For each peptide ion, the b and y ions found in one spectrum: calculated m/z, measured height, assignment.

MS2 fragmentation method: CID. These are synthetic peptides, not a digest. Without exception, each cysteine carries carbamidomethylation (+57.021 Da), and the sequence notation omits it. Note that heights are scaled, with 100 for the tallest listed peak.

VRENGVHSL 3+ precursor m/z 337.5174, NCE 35
110.071 (5.1) "imm H"
128.592 (0.8) "b2++"
132.102 (11.8) "y1+"
193.113 (2.6) "b3++"
219.134 (21.9) "y2+"
228.134 (33.9) "y4++"
250.135 (31.7) "b4++"
256.177 (91.2) "b2+"
256.645 (91.2) "y5++"
278.646 (29.1) "b5++"
313.666 (4.0) "y6++"
328.180 (16.0) "b6++"
356.193 (69.2) "y3+"
378.188 (25.7) "y7++"
385.219 (14.3) "b3+"
396.709 (34.3) "b7++"
440.225 (65.0) "b8++"
455.261 (46.9) "y4+"
456.238 (100.0) "y8++"
499.262 (17.4) "b4+"
512.283 (41.4) "y5+"
556.284 (10.9) "b5+"
626.326 (2.1) "y6+"
655.352 (1.6) "b6+"
755.368 (0.2) "y7+"

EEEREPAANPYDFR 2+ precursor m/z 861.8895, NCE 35
259.092 (0.2) "b2+"
322.187 (73.5) "y2+"
388.135 (0.3) "b3+"
421.188 (0.2) "b7++"
437.214 (1.1) "y3+"
477.227 (0.2) "y8++"
513.728 (0.2) "b9++"
525.754 (2.6) "y9++"
544.236 (5.5) "b4+"
562.254 (1.0) "b10++"
590.275 (0.2) "y10++"
600.278 (0.8) "y4+"
643.786 (0.4) "b11++"
668.326 (20.4) "y11++"
673.279 (9.6) "b5+"
697.330 (11.7) "y5+"
701.299 (0.4) "b12++"
732.847 (73.4) "y12++"
770.332 (0.5) "b6+"
774.834 (0.4) "b13++"
797.368 (16.4) "y13++"
811.373 (4.9) "y6+"
841.369 (2.0) "b7+"
882.410 (3.2) "y7+"
912.406 (3.3) "b8+"
953.448 (1.2) "y8+"
1026.449 (11.2) "b9+"
1050.500 (29.3) "y9+"
1123.501 (0.2) "b10+"
1179.543 (6.7) "y10+"
1286.565 (2.8) "b11+"
1401.592 (100.0) "b12+"
1464.687 (0.1) "y12+"
1548.660 (2.6) "b13+"
1593.729 (0.1) "y13+"

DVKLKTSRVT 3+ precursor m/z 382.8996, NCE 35
120.066 (8.3) "y1+"
172.102 (0.5) "b3++"
188.121 (3.3) "y3++"
215.103 (10.4) "b2+"
219.134 (1.5) "y2+"
231.637 (0.7) "y4++"
282.161 (17.1) "y5++"
292.692 (4.3) "b5++"
343.198 (20.4) "b3+"
343.216 (20.4) "b6++"
346.208 (5.6) "y6++"
375.235 (3.8) "y3+"
386.732 (0.4) "b7++"
402.751 (14.5) "y7++"
456.282 (16.4) "b4+"
462.267 (27.2) "y4+"
464.782 (4.3) "b8++"
466.798 (100.0) "y8++"
514.317 (8.9) "b9++"
516.332 (11.9) "y9++"
563.315 (16.8) "y5+"
584.377 (22.5) "b5+"
685.424 (0.9) "b6+"
691.410 (1.9) "y6+"
804.494 (1.2) "y7+"

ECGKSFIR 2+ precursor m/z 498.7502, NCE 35
175.119 (16.0) "y1+"
238.102 (1.3) "b4++"
261.655 (0.1) "y4++"
288.203 (10.6) "y2+"
290.081 (11.0) "b2+"
347.102 (1.3) "b3+"
354.214 (13.1) "y6++"
355.152 (0.4) "b6++"
411.694 (0.8) "b7++"
434.229 (100.0) "y7++"
435.271 (20.5) "y3+"
475.197 (5.2) "b4+"
522.303 (72.1) "y4+"
562.229 (1.4) "b5+"
650.398 (5.6) "y5+"
707.420 (55.8) "y6+"
709.297 (1.4) "b6+"
822.381 (6.2) "b7+"
867.451 (0.5) "y7+"

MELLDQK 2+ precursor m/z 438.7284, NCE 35
147.113 (0.9) "y1+"
252.145 (0.1) "y4++"
261.090 (48.4) "b2+"
275.171 (22.6) "y2+"
308.687 (0.5) "y5++"
373.208 (0.9) "y6++"
374.174 (17.3) "b3+"
390.198 (13.0) "y3+"
487.258 (5.1) "b4+"
503.282 (24.9) "y4+"
602.285 (32.6) "b5+"
616.366 (100.0) "y5+"
730.344 (1.6) "b6+"
745.409 (26.2) "y6+"

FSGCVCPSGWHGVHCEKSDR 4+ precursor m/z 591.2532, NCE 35
169.096 (0.2) "y4+++"
175.119 (3.2) "y1+"
189.093 (1.0) "y3++"
212.110 (0.8) "y5+++"
235.108 (10.7) "b2+"
253.140 (1.4) "y4++"
265.454 (0.1) "y6+++"
290.146 (2.6) "y2+"
292.129 (3.1) "b3+"
311.140 (2.3) "y7+++"
344.163 (1.2) "y8+++"
363.170 (2.8) "y9+++"
377.178 (1.9) "y3+"
397.677 (4.9) "y6++"
452.160 (5.0) "b4+"
466.206 (6.0) "y7++"
470.883 (6.7) "y11+++"
489.890 (8.1) "y12+++"
505.273 (6.8) "y4+"
515.740 (4.0) "y8++"
523.556 (8.5) "b14+++"
544.251 (12.1) "y9++"
551.228 (33.0) "b5+"
551.251 (33.0) "y14+++"
576.899 (13.7) "b15+++"
604.595 (27.1) "y15+++"
619.913 (3.6) "b16+++"
634.315 (5.8) "y5+"
637.618 (30.2) "y16+++"
638.255 (30.2) "b11++"
662.612 (2.3) "b17+++"
666.766 (4.2) "b12++"
690.961 (13.1) "y17+++"
691.622 (9.9) "b18+++"
705.820 (7.4) "y11++"
709.968 (100.0) "y18+++"
711.259 (15.4) "b6+"
716.300 (4.6) "b13++"
729.965 (9.1) "b19+++"
734.331 (9.6) "y12++"
777.847 (11.9) "y13++"
784.830 (20.9) "b14++"
794.346 (8.4) "y6+"
808.312 (11.9) "b7+"
826.373 (44.1) "y14++"
895.344 (1.0) "b8+"
906.389 (17.6) "y15++"
929.366 (1.5) "b16++"
931.405 (1.4) "y7+"
952.365 (0.9) "b9+"
955.923 (4.1) "y16++"
993.414 (0.5) "b17++"
1030.474 (0.2) "y8+"
1035.938 (3.2) "y17++"
1036.930 (3.0) "b18++"
1064.449 (0.1) "y18++"
1087.495 (0.3) "y9+"
1138.444 (0.2) "b10+"
1224.554 (0.1) "y10+"

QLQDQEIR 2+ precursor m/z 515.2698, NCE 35
175.119 (0.1) "y1+"
273.156 (0.3) "y4++"
288.203 (1.0) "y2+"
330.669 (0.2) "y5++"
370.208 (5.5) "b3+"
451.241 (6.0) "y7++"
485.235 (9.5) "b4+"
545.304 (64.7) "y4+"
613.294 (1.7) "b5+"
660.331 (100.0) "y5+"
742.337 (8.9) "b6+"
788.390 (53.7) "y6+"
855.421 (5.9) "b7+"
901.474 (1.3) "y7+"

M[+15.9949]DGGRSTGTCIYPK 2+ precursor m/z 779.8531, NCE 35
244.166 (14.2) "y2+"
263.070 (0.8) "b2+"
320.091 (0.2) "b3+"
361.150 (0.9) "b7++"
377.113 (0.6) "b4+"
389.661 (1.5) "b8++"
407.229 (12.1) "y3+"
419.710 (0.3) "y7++"
440.185 (5.2) "b9++"
470.234 (1.6) "y8++"
513.750 (2.0) "y9++"
520.200 (5.2) "b10++"
520.313 (5.2) "y4+"
533.214 (2.7) "b5+"
620.246 (2.9) "b6+"
620.311 (2.9) "y11++"
648.822 (100.0) "y12++"
658.274 (5.5) "b12++"
680.344 (8.1) "y5+"
706.335 (3.3) "y13++"
721.293 (2.9) "b7+"
838.413 (3.1) "y7+"
879.362 (2.3) "b9+"
939.460 (1.3) "y8+"
1026.492 (3.8) "y9+"
1039.393 (5.4) "b10+"
1152.477 (19.3) "b11+"
1182.594 (0.4) "y10+"
1296.636 (0.3) "y12+"
1315.541 (61.4) "b12+"
1411.663 (0.3) "y13+"
1412.593 (0.7) "b13+"

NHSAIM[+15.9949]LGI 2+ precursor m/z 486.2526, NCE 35
132.102 (0.1) "y1+"
189.123 (16.7) "y2+"
252.109 (0.9) "b2+"
262.135 (0.2) "b5++"
302.207 (23.4) "y3+"
335.652 (3.7) "b6++"
339.141 (0.4) "b3+"
392.195 (14.6) "b7++"
410.178 (1.6) "b4+"
420.705 (100.0) "b8++"
429.231 (0.9) "y8++"
449.243 (15.7) "y4+"
523.262 (15.8) "b5+"
562.327 (1.6) "y5+"
633.364 (0.2) "y6+"
670.298 (44.2) "b6+"
720.396 (0.9) "y7+"
783.382 (34.5) "b7+"
840.403 (27.4) "b8+"
857.455 (0.1) "y8+"

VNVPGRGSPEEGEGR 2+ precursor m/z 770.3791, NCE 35
232.140 (28.3) "y2+"
313.187 (4.7) "b3+"
361.183 (0.2) "y3+"
384.212 (2.4) "b8++"
387.175 (0.4) "y7++"
410.240 (4.4) "b4+"
418.204 (66.8) "y4+"
432.738 (2.4) "b9++"
459.202 (3.0) "y9++"
467.261 (2.7) "b5+"
497.259 (4.1) "b10++"
537.252 (6.8) "y10++"
547.247 (77.2) "y5+"
561.781 (5.7) "b11++"
614.289 (45.8) "y12++"
623.362 (51.8) "b6+"
654.813 (13.8) "b13++"
663.823 (32.1) "y13++"
676.290 (11.7) "y6+"
680.384 (10.9) "b7+"
683.323 (7.8) "b14++"
720.845 (28.9) "y14++"
773.342 (10.8) "y7+"
860.374 (14.8) "y8+"
864.469 (4.5) "b9+"
917.396 (57.1) "y9+"
993.511 (79.8) "b10+"
1073.497 (2.5) "y10+"
1122.554 (100.0) "b11+"
1130.518 (2.1) "y11+"
1179.575 (11.7) "b12+"
1227.571 (6.2) "y12+"
1308.618 (75.7) "b13+"
1326.640 (1.8) "y13+"
1365.639 (12.0) "b14+"

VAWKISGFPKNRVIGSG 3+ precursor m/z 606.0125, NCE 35
171.113 (0.5) "b2+"
220.093 (1.0) "y3+"
243.147 (0.7) "b4++"
333.177 (1.0) "y4+"
343.205 (1.3) "b6++"
357.192 (4.0) "b3+"
415.746 (2.6) "y8++"
432.245 (3.3) "y5+"
445.250 (1.7) "b8++"
464.272 (32.0) "y9++"
485.287 (9.2) "b4+"
493.777 (10.1) "b9++"
537.806 (5.5) "y10++"
557.824 (9.0) "b10++"
566.317 (12.8) "y11++"
588.346 (27.3) "y6+"
598.371 (8.1) "b5+"
609.833 (4.7) "y12++"
666.375 (100.0) "y13++"
685.403 (5.3) "b6+"
702.389 (22.7) "y7+"
730.423 (80.0) "y14++"
742.425 (11.5) "b7+"
742.430 (11.5) "b13++"
798.972 (4.6) "b14++"
823.462 (96.8) "y15++"
827.483 (8.7) "b15++"
830.484 (4.8) "y8+"
858.981 (18.9) "y16++"
889.493 (14.9) "b8+"
927.537 (13.7) "y9+"
986.546 (2.4) "b9+"
1074.605 (0.3) "y10+"
1114.641 (0.5) "b10+"
1131.627 (0.6) "y11+"
1218.659 (1.5) "y12+"
1228.684 (0.1) "b11+"
1331.743 (0.8) "y13+"
1384.785 (0.1) "b12+"

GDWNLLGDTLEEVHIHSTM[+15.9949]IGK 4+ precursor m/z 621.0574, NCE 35
204.134 (1.1) "y2+"
283.154 (0.6) "y5++"
301.497 (5.8) "y8+++"
317.218 (0.7) "y3+"
347.183 (1.1) "y9+++"
359.135 (8.1) "b3+"
380.206 (1.8) "y10+++"
395.200 (5.2) "y7++"
423.220 (2.1) "y11+++"
451.742 (4.2) "y8++"
464.254 (1.0) "y4+"
466.234 (6.2) "y12+++"
473.178 (11.5) "b4+"
503.929 (13.6) "y13+++"
520.271 (10.0) "y9++"
537.612 (17.1) "y14+++"
565.301 (5.6) "y5+"
586.262 (40.8) "b5+"
634.327 (9.4) "y11++"
639.643 (1.5) "b17+++"
652.333 (21.2) "y6+"
673.325 (6.7) "b18+++"
699.346 (100.0) "b6+"
722.337 (4.2) "b19+++"
755.390 (31.5) "y13++"
756.367 (14.1) "b7+"
760.032 (3.1) "b20+++"
779.039 (3.2) "b21+++"
789.392 (6.5) "y7+"
790.373 (4.6) "b14++"
805.914 (16.9) "y14++"
846.915 (5.2) "b15++"
871.394 (1.6) "b8+"
891.938 (52.5) "y16++"
902.476 (1.9) "y8+"
915.444 (2.9) "b16++"
948.480 (28.1) "y17++"
958.961 (1.0) "b17++"
972.442 (4.3) "b9+"
1005.022 (7.6) "y18++"
1009.484 (1.9) "b18++"
1039.535 (0.4) "y9+"
1062.044 (0.6) "y19++"
1083.002 (0.5) "b19++"
1085.526 (1.0) "b10+"
1138.604 (0.4) "y10+"
1139.544 (1.5) "b20++"
1168.055 (0.3) "b21++"
1212.597 (0.1) "y21++"
1343.611 (0.2) "b12+"
1396.689 (0.3) "y12+"